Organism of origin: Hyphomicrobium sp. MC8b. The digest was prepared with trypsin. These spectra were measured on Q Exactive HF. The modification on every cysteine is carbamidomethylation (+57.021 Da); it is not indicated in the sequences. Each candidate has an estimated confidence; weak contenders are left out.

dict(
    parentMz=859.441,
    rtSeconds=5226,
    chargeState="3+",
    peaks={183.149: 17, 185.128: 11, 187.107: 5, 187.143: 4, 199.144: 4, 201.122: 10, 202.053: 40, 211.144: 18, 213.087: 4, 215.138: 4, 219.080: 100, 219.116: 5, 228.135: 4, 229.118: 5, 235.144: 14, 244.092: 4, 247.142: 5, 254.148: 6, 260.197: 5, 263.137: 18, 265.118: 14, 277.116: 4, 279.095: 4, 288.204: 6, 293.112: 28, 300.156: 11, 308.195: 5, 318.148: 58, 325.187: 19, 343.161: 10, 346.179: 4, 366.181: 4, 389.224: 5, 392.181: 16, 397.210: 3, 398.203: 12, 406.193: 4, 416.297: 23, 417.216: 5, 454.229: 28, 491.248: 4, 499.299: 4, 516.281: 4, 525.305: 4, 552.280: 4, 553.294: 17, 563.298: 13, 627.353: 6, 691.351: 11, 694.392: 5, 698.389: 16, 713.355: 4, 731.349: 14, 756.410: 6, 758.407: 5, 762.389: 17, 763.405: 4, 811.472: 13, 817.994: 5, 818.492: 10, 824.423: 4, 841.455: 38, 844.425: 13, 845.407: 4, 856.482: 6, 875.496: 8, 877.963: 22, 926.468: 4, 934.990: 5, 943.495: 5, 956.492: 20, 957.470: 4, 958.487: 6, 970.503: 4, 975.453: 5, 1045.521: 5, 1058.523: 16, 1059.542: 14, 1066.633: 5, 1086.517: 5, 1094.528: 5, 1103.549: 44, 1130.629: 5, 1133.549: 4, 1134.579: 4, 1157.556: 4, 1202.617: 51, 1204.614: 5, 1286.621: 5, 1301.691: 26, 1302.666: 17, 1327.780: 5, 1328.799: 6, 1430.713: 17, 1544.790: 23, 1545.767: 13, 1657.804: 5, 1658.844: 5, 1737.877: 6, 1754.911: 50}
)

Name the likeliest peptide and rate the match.
AM(+15.99)VVYELPLNEVVFDFYDRLK
Estimated probability: 0.99

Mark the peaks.
219.08 [b2], 318.15 [b3], 1202.62 [y9], 1754.91 [y14], 1103.55 [y8], 841.46 [y6], 454.23 [internal PLNE], 293.11 [internal YE], 1301.69 [y10], 416.30 [y3], 877.96 [y14^2], 956.49 [y7], 325.19 [internal PLN], 211.14 [internal LP], 263.14 [internal VY], 183.15 [internal LP-CO], 553.29 [internal PLNEV], 392.18 [internal VYE], 235.14 [internal VY-CO], 265.12 [internal YE-CO], 343.16 [internal NEV], 201.12 [internal EV-CO], 254.15 [b3-CH4SO], 1737.88 [y14-NH3], 229.12 [internal EV], 417.22 [b4], 247.14 [internal VF], 260.20 [y2], 694.39 [y5], 758.41 [b7-CH4SO], 1086.52 [y8-NH3], 389.22 [a4], 824.42 [y6-NH3], 346.18 [internal M(+15.99)VV], 552.28 [y8^2], 244.09 [internal NE], 199.14 [internal VV], 279.10 [internal YD], 491.25 [internal VVYE], 228.14 [internal LN], 516.28 [b5-CH4SO]

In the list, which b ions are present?
b2, b3 and b4.

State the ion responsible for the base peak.
mz=219.080; ion=b2; description=the first 2 residues (AM), charge 1+

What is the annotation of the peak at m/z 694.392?
At m/z 694.392 the ion is y5, which denotes the last 5 residues (YDRLK), charge 1+.